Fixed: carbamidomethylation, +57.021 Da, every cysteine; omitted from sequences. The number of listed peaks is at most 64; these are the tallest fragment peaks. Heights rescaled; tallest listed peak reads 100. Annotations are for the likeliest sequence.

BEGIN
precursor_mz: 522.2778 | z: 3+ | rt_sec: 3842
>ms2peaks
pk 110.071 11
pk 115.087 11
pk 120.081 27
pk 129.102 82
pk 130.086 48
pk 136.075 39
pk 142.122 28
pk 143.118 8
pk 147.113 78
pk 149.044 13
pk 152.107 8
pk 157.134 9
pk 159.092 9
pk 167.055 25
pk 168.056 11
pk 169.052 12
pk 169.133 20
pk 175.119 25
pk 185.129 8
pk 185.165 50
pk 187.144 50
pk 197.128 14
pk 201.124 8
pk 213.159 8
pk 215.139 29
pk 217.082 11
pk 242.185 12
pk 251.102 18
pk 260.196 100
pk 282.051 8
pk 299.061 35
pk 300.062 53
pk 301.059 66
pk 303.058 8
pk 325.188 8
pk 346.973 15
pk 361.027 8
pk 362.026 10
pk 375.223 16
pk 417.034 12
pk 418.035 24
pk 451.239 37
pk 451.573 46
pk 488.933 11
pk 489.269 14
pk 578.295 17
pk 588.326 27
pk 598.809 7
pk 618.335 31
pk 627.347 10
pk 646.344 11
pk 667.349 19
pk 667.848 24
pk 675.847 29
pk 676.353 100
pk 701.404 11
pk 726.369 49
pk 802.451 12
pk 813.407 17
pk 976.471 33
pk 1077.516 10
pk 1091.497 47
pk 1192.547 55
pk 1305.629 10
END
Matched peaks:
  129.102 y1-18
  130.086 y1-17
  136.075 Y immonium
  147.113 y1
  187.144 a2
  197.128 b2-18
  215.139 b2
  242.185 y2-18
  260.196 y2
  375.223 y3
  618.335 y10(2+)
  675.847 y11(2+)
  726.369 y12(2+)
  1305.629 b11
Likeliest peptide: ITDYADRLLEDLK
Confidence in the match: very high
Not ruled out: none found
Elemental formula: C69H113N17O24
Matched intensity: 35%
Cleavages seen: 6 of 12
Neutral mass: 1563.812 Da
Stretches of unproven order: Y4-E10

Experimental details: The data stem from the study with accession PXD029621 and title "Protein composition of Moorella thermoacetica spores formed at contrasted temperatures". The material is from Moorella thermoacetica ATCC 39073. Peptides were generated by digestion with trypsin. Note that the data were acquired on Exactive Plus with HCD fragmentation.